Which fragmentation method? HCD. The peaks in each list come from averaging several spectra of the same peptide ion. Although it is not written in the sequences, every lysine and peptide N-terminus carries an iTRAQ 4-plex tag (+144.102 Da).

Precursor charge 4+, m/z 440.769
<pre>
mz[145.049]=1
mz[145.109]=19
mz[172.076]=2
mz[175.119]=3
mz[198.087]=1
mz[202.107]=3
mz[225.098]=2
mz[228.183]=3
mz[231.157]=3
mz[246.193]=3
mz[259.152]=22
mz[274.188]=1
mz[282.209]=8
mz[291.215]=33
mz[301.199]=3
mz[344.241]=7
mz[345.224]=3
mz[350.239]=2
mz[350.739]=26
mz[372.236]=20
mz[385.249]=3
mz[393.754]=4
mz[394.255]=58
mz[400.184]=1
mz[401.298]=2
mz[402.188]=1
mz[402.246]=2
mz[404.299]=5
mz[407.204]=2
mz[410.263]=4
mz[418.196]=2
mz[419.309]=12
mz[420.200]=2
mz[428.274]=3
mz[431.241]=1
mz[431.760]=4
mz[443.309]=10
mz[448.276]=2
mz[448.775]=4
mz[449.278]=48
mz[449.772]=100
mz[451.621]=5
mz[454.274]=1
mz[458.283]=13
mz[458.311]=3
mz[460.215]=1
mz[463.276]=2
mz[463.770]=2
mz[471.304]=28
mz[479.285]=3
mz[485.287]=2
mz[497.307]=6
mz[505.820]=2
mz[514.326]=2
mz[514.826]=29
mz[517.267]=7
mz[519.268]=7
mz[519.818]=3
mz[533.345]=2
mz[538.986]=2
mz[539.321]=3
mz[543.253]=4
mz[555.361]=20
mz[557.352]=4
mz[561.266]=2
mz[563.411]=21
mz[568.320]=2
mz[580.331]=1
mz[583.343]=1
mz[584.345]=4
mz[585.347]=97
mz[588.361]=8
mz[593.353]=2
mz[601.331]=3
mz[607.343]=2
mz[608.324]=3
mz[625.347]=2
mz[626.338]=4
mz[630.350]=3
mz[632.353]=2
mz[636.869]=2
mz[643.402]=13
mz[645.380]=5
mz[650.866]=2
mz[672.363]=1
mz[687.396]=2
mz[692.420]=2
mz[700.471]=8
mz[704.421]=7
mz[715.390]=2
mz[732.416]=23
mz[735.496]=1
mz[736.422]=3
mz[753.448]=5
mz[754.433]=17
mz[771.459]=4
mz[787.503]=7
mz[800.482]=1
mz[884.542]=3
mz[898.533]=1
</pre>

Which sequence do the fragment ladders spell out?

Given a precursor m/z of 440.769 and a charge of 4+, the neutral mass equals 1759.047 Da.

y ladder as read from the C-terminus, with water plus a proton (19.018) as the base:
y1 291.215: +272.197 = K(+144.10)
y2 563.411: +272.196 = K(+144.10)
y3 700.471: +137.060 = H
y4 787.503: +87.032 = S
Taking the last y ion from MH+ leaves 972.55 = an unassigned stretch

From the N-terminus, the b series, with one proton (1.007) as its origin:
b1 259.152: +258.145 = N with the terminal +144.10
b2 372.236: +113.084 = L/I
b3 471.304: +99.068 = V
b4 585.347: +114.043 = N
b5 732.416: +147.069 = F

Across the two ladders, b 732.416 to the complement of y 787.503: 241.14 = perhaps L/I + Q (order unknown)

These steps get as far as NLVNF<gap 241.14>SHKK, leaving the gaps open. Leu and Ile weigh the same, so both are written L.

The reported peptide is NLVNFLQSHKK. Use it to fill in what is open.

Gap 241.14 -> LQ (241.143)
Peptide mass: 1759.047 Da (calculated).

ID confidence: 99%
Identified fragments: 449.77 y5-NH3(2+), 585.35 b4, 394.26 y4(2+), 449.28 y5-H2O(2+), 291.22 y1, 514.83 y6(2+), 471.30 b3, 350.74 y3(2+), 732.42 b5, 259.15 b1, 563.41 y2, 372.24 b2, 145.11 tag ion, 458.28 y5(2+), 443.31 a3, 588.36 y7(2+), 282.21 y2(2+), 700.47 y3, 704.42 a5, 787.50 y4, 344.24 a2, 645.38 y8(2+), 557.35 a4, 410.26 HK internal, 385.25 y4-H2O(2+), 231.16 a1, 505.82 y6-H2O(2+), 225.10 SH internal, 715.39 b5-NH3, 636.87 y8-NH3(2+), 625.35 QSHK internal, 568.32 b4-NH3, 454.27 b3-NH3, 898.53 y5-NH3, 274.19 y1-NH3